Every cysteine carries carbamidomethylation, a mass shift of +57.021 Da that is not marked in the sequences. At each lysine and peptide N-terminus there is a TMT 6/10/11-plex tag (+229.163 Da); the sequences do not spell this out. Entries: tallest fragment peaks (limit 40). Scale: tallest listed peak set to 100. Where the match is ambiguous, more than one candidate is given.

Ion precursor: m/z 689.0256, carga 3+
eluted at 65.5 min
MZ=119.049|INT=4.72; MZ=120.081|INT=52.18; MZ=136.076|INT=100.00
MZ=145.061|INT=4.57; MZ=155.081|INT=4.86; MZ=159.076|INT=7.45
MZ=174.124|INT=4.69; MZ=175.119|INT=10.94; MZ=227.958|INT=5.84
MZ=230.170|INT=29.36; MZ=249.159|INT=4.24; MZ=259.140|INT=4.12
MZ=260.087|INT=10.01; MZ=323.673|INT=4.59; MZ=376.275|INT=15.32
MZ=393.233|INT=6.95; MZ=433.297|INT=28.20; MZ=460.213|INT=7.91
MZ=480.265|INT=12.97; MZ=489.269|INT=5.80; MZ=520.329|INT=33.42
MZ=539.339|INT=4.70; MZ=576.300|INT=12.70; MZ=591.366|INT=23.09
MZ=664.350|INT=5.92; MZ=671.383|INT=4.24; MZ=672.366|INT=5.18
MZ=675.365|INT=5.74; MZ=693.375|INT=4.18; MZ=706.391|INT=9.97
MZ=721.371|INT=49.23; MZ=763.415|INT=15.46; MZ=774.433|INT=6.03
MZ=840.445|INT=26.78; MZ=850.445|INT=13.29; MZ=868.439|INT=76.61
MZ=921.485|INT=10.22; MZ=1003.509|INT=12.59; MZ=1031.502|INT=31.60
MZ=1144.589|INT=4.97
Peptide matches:
1. YSPSGFYIASGDASGK (0.99)
Modifications: only the fixed ones | Formula: C88[13C]8H143N19[15N]2O29 | Calculated mass: 2064.0570 Da | Intensity explained: 86% | Order not fixed by the main ion series: P3-S4
Annotated peaks: 120.081 imm F, 136.076 imm Y, 145.061 internal-SG, 159.076 internal-AS, 230.170 tag ion, 260.087 internal-SGD, 376.275 y1, 393.233 b1, 433.297 y2, 480.265 b2, 520.329 y3, 591.366 y4, 664.350 b4, 693.375 a5, 706.391 y5, 721.371 b5, 763.415 y6, 840.445 a6, 850.445 y7, 868.439 b6, 921.485 y8, 1003.509 a7, 1031.502 b7, 1144.589 b8

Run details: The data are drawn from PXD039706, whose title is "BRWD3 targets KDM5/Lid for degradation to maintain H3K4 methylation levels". The material is from Drosophila melanogaster. Sample conditions: material: embryos; time: 18-24 h after egg laying; extract: anti-HA immunoprecipitation; mixed conditions: BRWD3-HA IP and Oregon-R control IP, 3 replicates each. Enzyme: trypsin. Measured on Orbitrap Fusion (HCD).